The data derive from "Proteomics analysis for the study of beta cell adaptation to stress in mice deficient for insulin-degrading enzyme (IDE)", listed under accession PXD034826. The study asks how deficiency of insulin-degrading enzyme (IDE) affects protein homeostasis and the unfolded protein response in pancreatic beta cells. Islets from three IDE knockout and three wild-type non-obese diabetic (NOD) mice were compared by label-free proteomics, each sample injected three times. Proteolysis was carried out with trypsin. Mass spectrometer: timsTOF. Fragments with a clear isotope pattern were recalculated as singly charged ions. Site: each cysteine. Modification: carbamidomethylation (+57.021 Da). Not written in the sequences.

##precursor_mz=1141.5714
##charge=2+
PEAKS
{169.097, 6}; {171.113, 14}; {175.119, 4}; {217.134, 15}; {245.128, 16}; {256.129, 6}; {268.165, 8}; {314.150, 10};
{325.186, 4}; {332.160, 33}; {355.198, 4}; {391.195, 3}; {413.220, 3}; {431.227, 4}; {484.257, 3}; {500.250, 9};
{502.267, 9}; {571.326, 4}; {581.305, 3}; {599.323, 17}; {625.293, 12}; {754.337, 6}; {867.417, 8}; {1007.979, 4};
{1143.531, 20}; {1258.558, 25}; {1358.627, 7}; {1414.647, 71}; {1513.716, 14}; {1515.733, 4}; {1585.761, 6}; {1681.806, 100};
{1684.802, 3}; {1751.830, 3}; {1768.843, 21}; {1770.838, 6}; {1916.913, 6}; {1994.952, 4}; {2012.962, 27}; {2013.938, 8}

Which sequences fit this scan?
VAVPFSPAVGVDFELESFSER (confidence 99%)

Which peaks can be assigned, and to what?
mz,ion
169.097,int(PA)
171.113,b2
175.119,y1
217.134,int(PF-CO)
245.128,int(PF)
256.129,int(SPA)
268.165,int(AVP)
314.150,int(PFS-H2O)
325.186,int(PAVG)
332.160,int(PFS)
355.198,int(SPAV)
391.195,y3
431.227,int(VPFS)
500.250,int(PFSPA)
599.323,int(PFSPAV)
625.293,y5
754.337,y6
867.417,y7
1143.531,y9
1258.558,y10
1414.647,y12
1513.716,y13
1681.806,y15
1768.843,y16
1994.952,y18-H2O
2012.962,y18

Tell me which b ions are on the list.
b2.

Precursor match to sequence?
The mass error is +0.7 ppm, as the calculated m/z is 1141.5706.

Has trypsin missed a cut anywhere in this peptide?
None present.

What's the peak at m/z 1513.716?
The annotation at m/z 1513.716 is y13, which stands for the last 13 residues (VGVDFELESFSER), charge 1+.